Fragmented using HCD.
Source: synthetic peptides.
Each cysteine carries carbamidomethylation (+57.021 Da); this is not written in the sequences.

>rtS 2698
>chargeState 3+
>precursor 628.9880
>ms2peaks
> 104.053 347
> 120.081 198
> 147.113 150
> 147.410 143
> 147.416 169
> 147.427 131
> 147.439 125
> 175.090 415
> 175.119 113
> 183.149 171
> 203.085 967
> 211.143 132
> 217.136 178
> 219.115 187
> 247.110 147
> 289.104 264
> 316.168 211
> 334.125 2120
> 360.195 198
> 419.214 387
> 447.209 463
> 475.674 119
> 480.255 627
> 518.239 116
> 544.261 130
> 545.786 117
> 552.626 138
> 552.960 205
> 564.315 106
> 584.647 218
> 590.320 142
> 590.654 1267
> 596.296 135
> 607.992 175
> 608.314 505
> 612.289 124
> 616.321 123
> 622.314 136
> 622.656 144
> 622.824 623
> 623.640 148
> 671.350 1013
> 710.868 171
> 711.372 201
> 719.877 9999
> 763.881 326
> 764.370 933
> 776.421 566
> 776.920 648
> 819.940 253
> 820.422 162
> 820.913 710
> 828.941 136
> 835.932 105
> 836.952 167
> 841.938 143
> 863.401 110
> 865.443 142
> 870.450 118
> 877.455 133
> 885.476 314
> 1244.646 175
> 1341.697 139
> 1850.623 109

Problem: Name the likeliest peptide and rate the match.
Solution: {"MAMLPPPGPQSFVHFTK": "99%"}

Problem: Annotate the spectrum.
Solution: 104.053 imm. M; 120.081 imm. F; 147.113 y1+; 175.090 a2+; 183.149 internal LP-CO; 203.085 b2+; 211.143 internal LP; 316.168 internal AML; 334.125 b3+; 419.214 a4+; 447.209 b4+; 544.261 b5+; 545.786 y9++; 622.824 y11++; 671.350 y12++; 710.868 y13-H2O++; 711.372 y13-H2O++ M+1; 719.877 y13++; 776.421 y14++; 776.920 y14++ M+1; 841.938 y15++; 877.455 y16++; 1244.646 y11+; 1341.697 y12+

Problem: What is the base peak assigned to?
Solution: m/z 719.877 is due to y13++, that is, the last 13 residues (PPPGPQSFVHFTK), charge 2+.

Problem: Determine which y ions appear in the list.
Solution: y1, y9, y11, y12, y13, y14, y15 and y16.

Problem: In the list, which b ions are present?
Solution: b2, b3, b4 and b5.

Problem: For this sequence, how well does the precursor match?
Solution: Error -0.2 ppm vs. calculated m/z 628.9882.